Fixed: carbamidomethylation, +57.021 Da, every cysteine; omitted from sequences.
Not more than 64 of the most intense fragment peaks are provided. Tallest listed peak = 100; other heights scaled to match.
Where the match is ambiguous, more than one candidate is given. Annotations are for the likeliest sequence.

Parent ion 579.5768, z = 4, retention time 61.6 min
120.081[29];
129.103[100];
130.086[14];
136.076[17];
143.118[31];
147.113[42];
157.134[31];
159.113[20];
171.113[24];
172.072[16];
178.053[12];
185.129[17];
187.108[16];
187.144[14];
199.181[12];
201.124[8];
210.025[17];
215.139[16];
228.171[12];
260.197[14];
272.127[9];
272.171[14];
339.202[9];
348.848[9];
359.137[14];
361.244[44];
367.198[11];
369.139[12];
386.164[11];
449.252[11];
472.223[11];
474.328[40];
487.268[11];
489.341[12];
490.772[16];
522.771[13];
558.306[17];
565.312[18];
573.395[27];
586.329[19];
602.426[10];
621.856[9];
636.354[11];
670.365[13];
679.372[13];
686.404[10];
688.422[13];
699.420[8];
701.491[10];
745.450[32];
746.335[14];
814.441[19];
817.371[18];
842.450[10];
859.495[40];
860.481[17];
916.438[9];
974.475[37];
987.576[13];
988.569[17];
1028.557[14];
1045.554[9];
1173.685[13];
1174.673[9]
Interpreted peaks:
147.113: y1
260.197: y2
361.244: y3
474.328: y4
573.395: y5
688.422: y6
745.450: y7
859.495: y8
228.171: b2
487.268: b5
558.306: b6
686.404: b7
449.252: b9²⁺
522.771: b10²⁺
348.848: b10³⁺
679.372: b13²⁺
814.441: b16²⁺
1028.557: b20²⁺
129.103: y1-H2O
130.086: y1-NH3
842.450: y8-NH3
339.202: b4-NH3
670.365: b13-H2O²⁺
272.127: int(GDV)
359.137: int(PNM[+15.9949])
386.164: int(VNGD)
472.223: int(PNM[+15.9949]I)
Top hit: KVAGMAKPNM[+15.9949]IISVNGDVITIK
Reliability: high
Alternatives: none found
PTMs: oxidation on M10
Formula: C101H179N27O30S2
Calculated mass: 2314.2753 Da
Mass error: +1.2 ppm
Backbone bonds with an ion: 15 of 21
Protein match: Fatty acid-binding protein, adipocyte (FABP4, P15090)
Location: 32-53
Species: Homo sapiens
Measured neutral mass: 2314.278 Da
Order not fixed by the main ion series: K1-V2, A3-M5, P8-N9, I11-S13

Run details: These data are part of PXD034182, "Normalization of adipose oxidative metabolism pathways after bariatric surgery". Sampled organism(s): Homo sapiens. The peptides come from proteins digested with trypsin. Instrument: Q Exactive HF (fragmentation by HCD).